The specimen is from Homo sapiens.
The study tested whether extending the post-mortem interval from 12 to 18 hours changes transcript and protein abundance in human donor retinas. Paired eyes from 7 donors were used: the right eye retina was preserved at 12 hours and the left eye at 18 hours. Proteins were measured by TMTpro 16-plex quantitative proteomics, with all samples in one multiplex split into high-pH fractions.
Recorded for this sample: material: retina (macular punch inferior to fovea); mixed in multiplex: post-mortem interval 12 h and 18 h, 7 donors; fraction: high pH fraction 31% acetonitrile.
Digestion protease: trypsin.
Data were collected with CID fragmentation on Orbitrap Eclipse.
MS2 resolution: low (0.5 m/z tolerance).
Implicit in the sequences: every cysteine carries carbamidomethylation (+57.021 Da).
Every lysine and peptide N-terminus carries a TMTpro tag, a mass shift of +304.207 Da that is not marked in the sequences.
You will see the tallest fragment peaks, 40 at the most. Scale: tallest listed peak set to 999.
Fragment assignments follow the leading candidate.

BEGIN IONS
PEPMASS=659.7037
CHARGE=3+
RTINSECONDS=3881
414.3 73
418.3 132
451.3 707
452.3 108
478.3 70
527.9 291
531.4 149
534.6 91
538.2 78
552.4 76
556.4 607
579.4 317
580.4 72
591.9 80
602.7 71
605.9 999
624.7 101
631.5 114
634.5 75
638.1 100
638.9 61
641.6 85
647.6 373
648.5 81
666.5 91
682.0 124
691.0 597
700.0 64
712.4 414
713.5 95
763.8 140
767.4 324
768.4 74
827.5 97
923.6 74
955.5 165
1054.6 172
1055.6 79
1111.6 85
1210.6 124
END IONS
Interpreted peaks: {"y1": 451.3, "y2": 579.4, "y3": 666.5, "y4": 767.4, "y6": 923.6, "b4": 827.5, "b4^2": 414.3, "b5": 955.5, "b5^2": 478.3, "b6": 1054.6, "b6^2": 527.9, "b7": 1111.6, "b7^2": 556.4, "b8": 1210.6, "b8^2": 605.9, "b10^2": 700.0, "b11^2": 763.8, "b9-H2O^2": 647.6, "b10-H2O^2": 691.0, "y1+i": 452.3, "y2+i": 580.4, "y4+i": 768.4, "b6+i": 1055.6}
Putative peptide: MDYLQVGVTSQK
Reliability: 99%
PTMs: only the fixed ones; Mass error: -0.3 ppm; Explained intensity: 75%; Cleavages seen: 8 of 11; Taxon: Homo sapiens; Residues the ladder does not order: M1-L4